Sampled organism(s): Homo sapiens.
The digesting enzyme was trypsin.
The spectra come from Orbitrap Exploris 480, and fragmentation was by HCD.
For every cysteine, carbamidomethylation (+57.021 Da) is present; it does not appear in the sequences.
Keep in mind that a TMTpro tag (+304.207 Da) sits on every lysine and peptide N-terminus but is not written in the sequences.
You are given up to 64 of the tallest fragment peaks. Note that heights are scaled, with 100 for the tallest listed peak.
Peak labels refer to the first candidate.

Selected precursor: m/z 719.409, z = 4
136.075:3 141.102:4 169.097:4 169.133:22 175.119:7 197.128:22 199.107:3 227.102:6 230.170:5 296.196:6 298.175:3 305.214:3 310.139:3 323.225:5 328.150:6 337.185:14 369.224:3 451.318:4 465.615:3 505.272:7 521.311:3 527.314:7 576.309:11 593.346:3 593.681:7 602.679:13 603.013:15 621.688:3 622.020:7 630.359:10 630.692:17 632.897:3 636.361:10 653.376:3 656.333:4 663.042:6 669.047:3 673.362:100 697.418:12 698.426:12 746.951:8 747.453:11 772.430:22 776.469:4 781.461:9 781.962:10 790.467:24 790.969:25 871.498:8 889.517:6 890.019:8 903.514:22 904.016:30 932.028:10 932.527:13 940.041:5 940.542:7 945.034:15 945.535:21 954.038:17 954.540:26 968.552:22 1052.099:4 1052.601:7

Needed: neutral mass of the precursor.
A neutral mass of 2873.607 Da follows from (m/z − 1.00728) × 4.

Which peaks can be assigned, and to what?
175.119 = y1; 505.272 = y4; 576.309 = y5; 673.362 = y6; 337.185 = y6^2; 772.430 = y7; 871.498 = y8; 968.552 = y9; 632.897 = b5^2; 697.418 = b6^2; 746.951 = b7^2; 790.467 = b8^2; 527.314 = b8^3; 903.514 = b10^2; 602.679 = b10^3; 954.038 = b11^2; 636.361 = b11^3; 1052.099 = b13^2; 656.333 = y6-17; 781.461 = b8-18^2; 945.034 = b11-18^2; 141.102 = internal PA-28; 169.097 = internal PA; 169.133 = internal PV-28; 197.128 = internal PV; 199.107 = internal TP; 227.102 = internal PE; 296.196 = internal PVV; 298.175 = internal TPV; 310.139 = internal PET-18; 328.150 = internal PET; 305.214 = whole tag; 603.013 = b10^3 isotope; 747.453 = b7^2 isotope; 781.962 = b8-18^2 isotope; 790.969 = b8^2 isotope; 904.016 = b10^2 isotope; 945.535 = b11-18^2 isotope; 954.540 = b11^2 isotope; 1052.601 = b13^2 isotope

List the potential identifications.
RKELEEVSPETPVVPATTQR
Probability: 99%

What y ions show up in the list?
y1, y4, y5, y6, y7, y8 and y9.